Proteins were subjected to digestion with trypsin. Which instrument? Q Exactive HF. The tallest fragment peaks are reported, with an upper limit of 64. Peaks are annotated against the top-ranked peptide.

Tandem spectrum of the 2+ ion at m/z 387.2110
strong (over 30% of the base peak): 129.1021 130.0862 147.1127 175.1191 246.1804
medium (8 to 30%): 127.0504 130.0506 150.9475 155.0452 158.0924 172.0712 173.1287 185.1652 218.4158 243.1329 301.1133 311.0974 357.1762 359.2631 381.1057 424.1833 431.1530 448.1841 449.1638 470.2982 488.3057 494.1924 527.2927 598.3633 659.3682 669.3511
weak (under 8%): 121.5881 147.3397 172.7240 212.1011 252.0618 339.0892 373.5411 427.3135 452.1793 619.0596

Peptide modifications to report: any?
No, none to report.

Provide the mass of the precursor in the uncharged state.
The expression (m/z − 1.00728) × 2 evaluates to 772.407 Da.

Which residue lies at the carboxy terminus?
The residue is lysine (K).

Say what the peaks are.
147.1127 = y1, 246.1804 = y2, 359.2631 = y3, 488.3057 = y4, 659.3682 = y6, 172.0712 = b2, 129.1021 = y1-H2O, 130.0862 = y1-NH3, 470.2982 = y4-H2O, 155.0452 = b2-NH3, 243.1329 = int. EL, 301.1133 = int. GNE, 357.1762 = int. NEL

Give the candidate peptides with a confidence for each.
NGNELVK (prob. 99%)